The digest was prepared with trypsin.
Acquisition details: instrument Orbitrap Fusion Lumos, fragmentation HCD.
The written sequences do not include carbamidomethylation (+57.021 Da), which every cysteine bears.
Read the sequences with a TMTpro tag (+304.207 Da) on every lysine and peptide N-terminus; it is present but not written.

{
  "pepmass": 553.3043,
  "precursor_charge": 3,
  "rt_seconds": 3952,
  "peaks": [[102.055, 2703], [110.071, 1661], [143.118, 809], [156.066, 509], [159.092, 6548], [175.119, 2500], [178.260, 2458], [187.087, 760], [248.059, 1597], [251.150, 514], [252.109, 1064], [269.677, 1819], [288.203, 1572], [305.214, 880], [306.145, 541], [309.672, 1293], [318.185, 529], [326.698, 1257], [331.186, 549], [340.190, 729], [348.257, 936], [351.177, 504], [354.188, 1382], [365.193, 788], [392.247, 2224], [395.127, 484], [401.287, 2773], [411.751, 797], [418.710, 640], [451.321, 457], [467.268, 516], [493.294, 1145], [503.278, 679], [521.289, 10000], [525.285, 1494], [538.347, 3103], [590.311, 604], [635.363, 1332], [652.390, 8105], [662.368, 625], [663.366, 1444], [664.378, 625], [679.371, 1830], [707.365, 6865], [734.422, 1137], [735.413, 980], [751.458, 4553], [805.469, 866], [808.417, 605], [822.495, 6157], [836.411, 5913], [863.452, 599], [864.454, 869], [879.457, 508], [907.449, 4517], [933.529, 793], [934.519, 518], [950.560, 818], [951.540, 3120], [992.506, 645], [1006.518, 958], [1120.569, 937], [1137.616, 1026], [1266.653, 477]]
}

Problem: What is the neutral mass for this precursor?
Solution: 1656.891 Da, the result of (m/z minus 1.00728) times 3.

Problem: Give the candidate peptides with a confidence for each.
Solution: SEWEAVNHLLR
P(correct): 0.99

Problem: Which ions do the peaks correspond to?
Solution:
ion	m/z
y1	175.119
y2	288.203
y3	401.287
y4	538.347
y4^2+	269.677
y5	652.390
y5^2+	326.698
y6	751.458
y7	822.495
y7^2+	411.751
y8	951.540
y9	1137.616
y10	1266.653
b1	392.247
b2	521.289
b3	707.365
b4	836.411
b5	907.449
b6	1006.518
b7	1120.569
y5-NH3	635.363
y5-NH3^2+	318.185
y7-NH3	805.469
y8-H2O	933.529
y8-NH3	934.519
y8-H2O^2+	467.268
b2-H2O	503.278
a2	493.294
a3	679.371
a4	808.417
a5	879.457
internal HL	251.150
internal NH	252.109
internal VNH	351.177
internal NHL	365.193
E immonium	102.055
H immonium	110.071
W immonium	159.092
cleaved tag	305.214

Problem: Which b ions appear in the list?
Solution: b1, b2, b3, b4, b5, b6 and b7.

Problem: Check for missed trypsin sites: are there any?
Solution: Missed sites: 0.

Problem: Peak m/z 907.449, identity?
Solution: m/z 907.449 represents b5, namely the first 5 residues (SEWEA), charge 1+.